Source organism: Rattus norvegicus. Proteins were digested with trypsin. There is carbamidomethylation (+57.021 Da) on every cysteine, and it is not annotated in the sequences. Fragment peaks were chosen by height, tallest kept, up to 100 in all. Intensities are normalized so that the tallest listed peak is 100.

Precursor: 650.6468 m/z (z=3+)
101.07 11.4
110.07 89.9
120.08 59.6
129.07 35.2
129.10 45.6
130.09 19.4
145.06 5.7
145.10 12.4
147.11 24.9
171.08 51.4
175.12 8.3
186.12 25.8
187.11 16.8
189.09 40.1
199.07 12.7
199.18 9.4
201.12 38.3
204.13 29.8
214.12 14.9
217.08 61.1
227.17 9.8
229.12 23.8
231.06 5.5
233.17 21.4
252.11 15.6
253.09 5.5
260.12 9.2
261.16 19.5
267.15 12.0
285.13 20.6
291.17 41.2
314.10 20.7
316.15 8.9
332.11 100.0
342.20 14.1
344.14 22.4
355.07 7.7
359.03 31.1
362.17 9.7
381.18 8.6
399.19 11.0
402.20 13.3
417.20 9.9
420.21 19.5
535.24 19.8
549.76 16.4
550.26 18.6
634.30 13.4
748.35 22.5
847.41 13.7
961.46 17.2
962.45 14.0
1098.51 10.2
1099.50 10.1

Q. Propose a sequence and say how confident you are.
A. TDDIIFFHNVNVDESGK
Estimated confidence: 99%

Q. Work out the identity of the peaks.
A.
imm H	110.07
imm F	120.08
y1-H2O	129.10
y1-NH3	130.09
int SG	145.06
y1	147.11
y2-H2O	186.12
y2-NH3	187.11
a2	189.09
b2-H2O	199.07
int II-CO	199.18
int DI-CO	201.12
y2	204.13
int NV	214.12
b2	217.08
int II	227.17
int DI	229.12
int DD	231.06
int IF-CO	233.17
int HN	252.11
int IF	261.16
int FH	285.13
y3	291.17
b3-H2O	314.10
b3	332.11
int DII	342.20
int DDI	344.14
y4-H2O	402.20
y4	420.21
y5	535.24
y10 2+	549.76
y6	634.30
y7	748.35
y8	847.41
y9	961.46
y10	1098.51

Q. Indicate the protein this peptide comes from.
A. Odorant binding protein I f (Obp1f, Q9QYU9), residues 110 to 126.